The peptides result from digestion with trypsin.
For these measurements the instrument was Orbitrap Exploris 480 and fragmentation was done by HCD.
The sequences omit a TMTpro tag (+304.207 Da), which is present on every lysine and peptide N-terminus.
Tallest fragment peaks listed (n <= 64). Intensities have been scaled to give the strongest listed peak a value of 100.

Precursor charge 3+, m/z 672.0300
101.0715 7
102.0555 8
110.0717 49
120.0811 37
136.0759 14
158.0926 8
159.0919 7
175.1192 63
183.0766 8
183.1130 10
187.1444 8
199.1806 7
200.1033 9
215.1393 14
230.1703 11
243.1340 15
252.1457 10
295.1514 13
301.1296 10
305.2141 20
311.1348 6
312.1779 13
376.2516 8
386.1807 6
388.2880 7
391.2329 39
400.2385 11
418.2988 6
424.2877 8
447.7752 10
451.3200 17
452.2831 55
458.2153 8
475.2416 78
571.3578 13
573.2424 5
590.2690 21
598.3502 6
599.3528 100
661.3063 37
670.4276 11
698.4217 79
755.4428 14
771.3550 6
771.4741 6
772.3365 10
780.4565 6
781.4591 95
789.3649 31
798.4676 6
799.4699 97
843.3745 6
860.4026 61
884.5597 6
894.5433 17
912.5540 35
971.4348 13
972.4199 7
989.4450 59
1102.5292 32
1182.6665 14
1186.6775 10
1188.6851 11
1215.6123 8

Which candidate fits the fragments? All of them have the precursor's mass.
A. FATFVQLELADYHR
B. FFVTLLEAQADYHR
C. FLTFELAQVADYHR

It is B, FFVTLLEAQADYHR. Ion types: b and y; matched: 6 for A, 15 for B and 6 for C.

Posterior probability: 99%
Labelled peaks:
  599.3528 b2
  799.4699 b4
  781.4591 b4-H2O
  698.4217 b3
  475.2416 y3
  175.1192 y1
  860.4026 y7
  989.4450 y8
  452.2831 b1
  110.0717 immonium H
  120.0811 immonium F
  661.3063 y5
  912.5540 b5
  1102.5292 y9
  789.3649 y6
  590.2690 y4
  305.2141 whole tag
  894.5433 b5-H2O
  243.1340 internal LE
  215.1393 internal TL
  136.0759 immonium Y
  312.1779 y2
  971.4348 y8-H2O
  295.1514 y2-NH3
  571.3578 a2
  670.4276 a3
  301.1296 internal YH
  772.3365 y6-NH3
  200.1033 internal AQ
  1215.6123 y10
  102.0555 immonium E
  424.2877 a1
  187.1444 internal TL-CO
  158.0926 y1-NH3
  458.2153 y3-NH3
  972.4199 y8-NH3
  101.0715 immonium Q
  386.1807 y6-H2O 2+
  771.3550 y6-H2O
  884.5597 a5
  771.4741 a4
  843.3745 y7-NH3
  573.2424 y4-NH3